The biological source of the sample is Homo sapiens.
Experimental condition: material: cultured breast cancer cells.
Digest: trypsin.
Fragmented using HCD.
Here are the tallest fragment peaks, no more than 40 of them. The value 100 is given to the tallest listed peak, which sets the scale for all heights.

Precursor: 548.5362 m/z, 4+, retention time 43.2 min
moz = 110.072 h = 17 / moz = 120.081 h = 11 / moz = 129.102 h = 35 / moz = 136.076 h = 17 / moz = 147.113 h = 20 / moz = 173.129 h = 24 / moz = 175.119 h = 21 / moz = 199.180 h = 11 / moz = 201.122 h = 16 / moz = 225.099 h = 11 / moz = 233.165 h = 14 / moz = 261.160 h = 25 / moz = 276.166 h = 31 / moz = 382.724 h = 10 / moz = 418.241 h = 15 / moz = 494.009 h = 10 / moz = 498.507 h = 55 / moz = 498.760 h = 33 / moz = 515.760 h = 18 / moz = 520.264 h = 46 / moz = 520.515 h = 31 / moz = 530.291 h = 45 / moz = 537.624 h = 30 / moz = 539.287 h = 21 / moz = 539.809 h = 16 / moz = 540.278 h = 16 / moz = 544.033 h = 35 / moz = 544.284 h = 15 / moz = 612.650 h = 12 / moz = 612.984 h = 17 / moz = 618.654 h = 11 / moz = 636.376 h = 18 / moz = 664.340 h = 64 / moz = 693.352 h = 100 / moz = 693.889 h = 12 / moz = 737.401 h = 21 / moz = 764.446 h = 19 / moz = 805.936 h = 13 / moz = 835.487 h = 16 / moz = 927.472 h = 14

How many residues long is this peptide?
It contains 18 residues.

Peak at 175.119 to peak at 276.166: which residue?
With a residue mass of 101.048, threonine (T) matches the gap of 101.047.

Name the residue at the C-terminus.
Residue: arginine (R).

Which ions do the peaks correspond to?
  175.12 y1 +R
  276.17 y2 +T
  636.38 y10++
  693.89 y11++ +D
  737.40 y12++ +S
  805.94 y13++ +H
  537.62 y13+++
  927.47 y15++ +QD
  618.65 y15+++
  664.34 y16+++ +H
  498.51 y16++++
  693.35 y17+++ +S
  520.26 y17++++
  201.12 b2 +IS
  173.13 a2
  544.03 precursor-H2O++++
  544.28 precursor-NH3++++
  225.10 int(SH)
  110.07 Imm-H
  498.76 y16++++ 13C
  520.52 y17++++ 13C

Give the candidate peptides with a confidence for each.
#1 ISHQDHSDKNRLLELETR	0.99